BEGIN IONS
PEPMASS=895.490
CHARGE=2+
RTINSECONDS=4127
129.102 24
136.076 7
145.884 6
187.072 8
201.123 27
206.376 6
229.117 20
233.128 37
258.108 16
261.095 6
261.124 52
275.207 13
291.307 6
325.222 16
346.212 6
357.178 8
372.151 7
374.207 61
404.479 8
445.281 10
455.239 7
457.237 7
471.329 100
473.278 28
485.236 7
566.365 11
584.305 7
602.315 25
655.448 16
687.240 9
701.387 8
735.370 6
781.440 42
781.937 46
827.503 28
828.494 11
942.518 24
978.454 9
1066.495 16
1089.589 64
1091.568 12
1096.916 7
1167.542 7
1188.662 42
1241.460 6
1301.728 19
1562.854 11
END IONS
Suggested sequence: VEPYLVFDGDAIPVKK
Confidence in the match: 0.99
Mods: none | Elemental formula: C85H132N18O24 | Explained intensity: 79% | Backbone bonds with an ion: 9 of 15 | Protein: Exodeoxyribonuclease 1 (EXO1, P39875) | Location: 71-86
Annotation:
* 129.102 = y1-H2O
* 136.076 = imm(Y)
* 187.072 = internal DA
* 201.123 = a2
* 229.117 = b2
* 233.128 = internal PY-CO
* 261.124 = internal PY
* 275.207 = y2
* 325.222 = internal PVK
* 357.178 = internal GDAI
* 374.207 = internal PYL
* 471.329 = y4
* 473.278 = internal PYLV
* 584.305 = b5-H2O
* 602.315 = b5
* 655.448 = y6
* 701.387 = b6
* 735.370 = internal PYLVFD
* 781.440 = y14++
* 781.937 = y14++ isotope
* 827.503 = y8
* 942.518 = y9
* 1089.589 = y10
* 1188.662 = y11
* 1301.728 = y12

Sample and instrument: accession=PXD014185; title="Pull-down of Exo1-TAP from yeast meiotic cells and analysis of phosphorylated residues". In terms of species, the sample is from Saccharomyces cerevisiae. TAP pull-down on IgG magnetic beads with benzonase, SDS-PAGE, Exo1-TAP band excised, in-gel trypsin/LysC digestion; nanoLC C18 91 min gradient, Q Exactive HF-X, top20 HCD DDA. The sample: strain: VBD2070; material: meiotic cells; genotype: ndt80 deletion, Exo1-TAP, inducible CDC5; treatment: CDC5 induction; time: 8 h 15 min in meiosis (1 h 15 min after CDC5 induction); medium: sporulation medium; extract: Exo1-TAP pull-down, excised gel band. Digestion: trypsin. Spectra were acquired by HCD fragmentation; the instrument was Q Exactive HF-X.